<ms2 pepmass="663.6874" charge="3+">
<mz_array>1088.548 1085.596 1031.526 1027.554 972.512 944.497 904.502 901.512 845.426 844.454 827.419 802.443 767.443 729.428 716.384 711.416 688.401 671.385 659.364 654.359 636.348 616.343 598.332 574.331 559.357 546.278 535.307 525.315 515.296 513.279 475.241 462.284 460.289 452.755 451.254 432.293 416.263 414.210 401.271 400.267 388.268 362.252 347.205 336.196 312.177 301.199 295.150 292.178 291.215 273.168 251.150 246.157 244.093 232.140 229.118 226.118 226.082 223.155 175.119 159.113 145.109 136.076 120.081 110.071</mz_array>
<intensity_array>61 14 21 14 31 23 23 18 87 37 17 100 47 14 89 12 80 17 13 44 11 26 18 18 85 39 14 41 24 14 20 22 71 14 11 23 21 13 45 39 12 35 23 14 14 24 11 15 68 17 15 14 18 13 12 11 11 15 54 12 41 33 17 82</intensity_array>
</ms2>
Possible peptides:
  (+144.10)-TTIVENVGSVEGLAYHR (firm)
PTMs: an iTRAQ 4-plex tag on the N-terminus | Formula: C84[13C]3H141N24[15N]O28 | Calculated monoisotopic mass: 1988.0449 Da | Precursor error: -2.3 ppm | Bonds covered: 16 of 16 | Species: Mus musculus | Residues whose order the peaks leave open: none
Peak identities: 802.44 is b6 | 716.38 is y6 | 845.43 is y7 | 559.36 is b4 | 110.07 is imm(H) | 688.40 is b5 | 460.29 is b3 | 1088.55 is y10 | 175.12 is y1 | 145.11 is intact tag | 546.28 is y4 | 136.08 is imm(Y) | 944.50 is y8 | 347.21 is b2 | 432.29 is a3 | 1031.53 is y9 | 475.24 is y3 | 901.51 is b7 | 244.09 is internal-EN | 827.42 is y7-H2O | 312.18 is y2 | 246.16 is b1 | 1027.55 is b9-H2O | 414.21 is y7-H2O++ | 659.36 is y5 | 229.12 is internal-VE | 226.08 is internal-EN-H2O | 295.15 is y2-NH3

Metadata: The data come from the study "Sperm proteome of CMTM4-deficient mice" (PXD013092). Sample species: Mus musculus. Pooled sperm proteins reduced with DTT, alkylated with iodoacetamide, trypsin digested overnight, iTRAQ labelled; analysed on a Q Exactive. Recorded for this sample: material: sperm; itraq mix: Cmtm4 knockout and wild type. The digest was prepared with trypsin. The measurements were made on Q Exactive.